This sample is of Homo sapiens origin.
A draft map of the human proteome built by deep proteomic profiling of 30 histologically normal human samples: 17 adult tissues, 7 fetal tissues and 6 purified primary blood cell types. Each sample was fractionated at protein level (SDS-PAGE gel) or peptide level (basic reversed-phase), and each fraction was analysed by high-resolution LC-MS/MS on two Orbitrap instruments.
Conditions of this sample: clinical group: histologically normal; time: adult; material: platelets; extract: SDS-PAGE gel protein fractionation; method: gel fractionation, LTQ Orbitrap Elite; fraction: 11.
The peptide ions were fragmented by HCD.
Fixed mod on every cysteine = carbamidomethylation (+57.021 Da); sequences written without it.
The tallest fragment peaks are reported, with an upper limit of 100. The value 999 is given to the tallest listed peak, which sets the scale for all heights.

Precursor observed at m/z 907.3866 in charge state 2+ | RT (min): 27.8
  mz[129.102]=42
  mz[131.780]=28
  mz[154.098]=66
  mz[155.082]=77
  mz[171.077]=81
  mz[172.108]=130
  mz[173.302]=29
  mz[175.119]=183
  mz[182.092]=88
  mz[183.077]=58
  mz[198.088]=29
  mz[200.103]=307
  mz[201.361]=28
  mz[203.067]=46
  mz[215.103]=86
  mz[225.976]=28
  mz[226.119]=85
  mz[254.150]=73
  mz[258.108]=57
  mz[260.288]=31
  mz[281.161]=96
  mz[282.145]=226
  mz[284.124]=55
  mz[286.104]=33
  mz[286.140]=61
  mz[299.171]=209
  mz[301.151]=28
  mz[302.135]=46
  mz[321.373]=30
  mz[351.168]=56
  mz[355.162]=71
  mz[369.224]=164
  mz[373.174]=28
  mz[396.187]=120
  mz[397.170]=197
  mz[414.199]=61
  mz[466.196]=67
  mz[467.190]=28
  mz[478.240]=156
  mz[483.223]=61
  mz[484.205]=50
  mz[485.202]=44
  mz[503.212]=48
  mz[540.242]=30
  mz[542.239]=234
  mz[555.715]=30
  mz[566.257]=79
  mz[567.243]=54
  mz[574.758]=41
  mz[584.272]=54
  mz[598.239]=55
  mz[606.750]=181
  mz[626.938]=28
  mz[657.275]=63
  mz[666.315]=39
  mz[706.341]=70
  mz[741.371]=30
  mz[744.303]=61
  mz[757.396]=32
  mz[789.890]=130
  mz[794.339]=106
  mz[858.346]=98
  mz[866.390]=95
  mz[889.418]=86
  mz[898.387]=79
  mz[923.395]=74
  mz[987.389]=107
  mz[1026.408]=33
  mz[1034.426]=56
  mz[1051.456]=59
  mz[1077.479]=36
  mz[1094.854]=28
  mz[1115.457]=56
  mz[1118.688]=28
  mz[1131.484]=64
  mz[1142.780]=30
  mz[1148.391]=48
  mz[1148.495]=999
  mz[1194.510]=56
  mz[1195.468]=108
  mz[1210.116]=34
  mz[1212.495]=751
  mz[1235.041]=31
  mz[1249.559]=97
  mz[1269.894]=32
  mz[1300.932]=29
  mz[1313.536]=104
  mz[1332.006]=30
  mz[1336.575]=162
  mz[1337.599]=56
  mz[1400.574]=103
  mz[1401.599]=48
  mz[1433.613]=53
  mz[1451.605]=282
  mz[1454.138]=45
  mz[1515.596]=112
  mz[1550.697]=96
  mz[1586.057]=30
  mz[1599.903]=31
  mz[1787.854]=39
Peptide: QAVDSTPQENSDGM(+15.99)YR
Confidence in the match: 0.99
Modified residues: oxidation on M14 | Molecular formula: C72H112N22O31S | Calculated mass: 1812.7585 Da | Precursor mass error: +0.1 ppm | Matched intensity: 68% | Bond coverage: 12 of 15 | Protein: Coagulation factor XIII A chain (F13A1, P00488) | Location: 394-409 | Taxon: Homo sapiens | Observed mass: 1812.759 Da | Order not fixed by the main ion series: Q1-A2, G13-Y15
Labelled peaks: 175.119: y1 | 542.239: y4 | 657.275: y5 | 744.303: y6 | 858.346: y7 | 987.389: y8 | 1115.457: y9 | 1212.495: y10 | 606.750: y10^2 | 1313.536: y11 | 1400.574: y12 | 1515.596: y13 | 200.103: b2 | 299.171: b3 | 414.199: b4 | 478.240: y4-64 | 794.339: y7-64 | 1148.495: y10-64 | 1195.468: y10-17 | 598.239: y10-17^2 | 1336.575: y12-64 | 1451.605: y13-64 | 182.092: b2-18 | 183.077: b2-17 | 281.161: b3-18 | 282.145: b3-17 | 396.187: b4-18 | 397.170: b4-17 | 483.223: b5-18 | 484.205: b5-17 | 584.272: b6-18 | 172.108: a2 | 898.387: parent-18^2 | 203.067: int DS | 215.103: int VD | 226.119: int PQ | 258.108: int QE | 284.124: int VDS-18 | 286.140: int AVD | 302.135: int VDS | 355.162: int PQE | 373.174: int AVDS